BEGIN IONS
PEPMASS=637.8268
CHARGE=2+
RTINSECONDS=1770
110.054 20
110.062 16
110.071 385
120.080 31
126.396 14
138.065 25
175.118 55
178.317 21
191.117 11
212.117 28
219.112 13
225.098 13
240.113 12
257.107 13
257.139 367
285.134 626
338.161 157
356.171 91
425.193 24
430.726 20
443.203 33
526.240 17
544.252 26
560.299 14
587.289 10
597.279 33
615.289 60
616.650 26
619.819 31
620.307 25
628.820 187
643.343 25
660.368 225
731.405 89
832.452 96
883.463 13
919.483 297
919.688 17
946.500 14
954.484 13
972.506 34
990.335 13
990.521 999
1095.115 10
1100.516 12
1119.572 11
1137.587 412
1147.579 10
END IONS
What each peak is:
175.118: y1 +R
660.368: y6
731.405: y7 +A
832.452: y8 +T
919.483: y9 +S
990.521: y10 +A
1137.587: y11 +F
285.134: b2 +HF
356.171: b3 +A
443.203: b4 +S
544.252: b5 +T
615.289: b6 +A
643.343: y6-NH3
972.506: y10-H2O
1119.572: y11-H2O
338.161: b3-H2O
425.193: b4-H2O
526.240: b5-H2O
597.279: b6-H2O
257.139: a2
587.289: a6
628.820: p-H2O++
191.117: FA-CO internal
219.112: FA internal
110.071: immonium H
120.080: immonium F
Peptide call: HFASTAPSTSLR
Match confidence: 99%
Theoretical neutral mass: 1273.6415 Da | Precursor mass error: -1.9 ppm | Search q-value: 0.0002 | Order not shown by the fragments: P7-L11

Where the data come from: The study's record names Yarrowia lipolytica and Rhodotorula toruloides. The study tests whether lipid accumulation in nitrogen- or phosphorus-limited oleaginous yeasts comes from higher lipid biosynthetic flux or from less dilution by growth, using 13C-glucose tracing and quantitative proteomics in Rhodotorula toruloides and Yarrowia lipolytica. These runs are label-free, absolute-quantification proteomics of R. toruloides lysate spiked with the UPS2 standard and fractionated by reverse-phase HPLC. Sample details: strain: IFO0880; material: cells; method: label-free data-dependent acquisition, Orbitrap Fusion Lumos. Cleavage enzyme: trypsin. The method of fragmentation was HCD.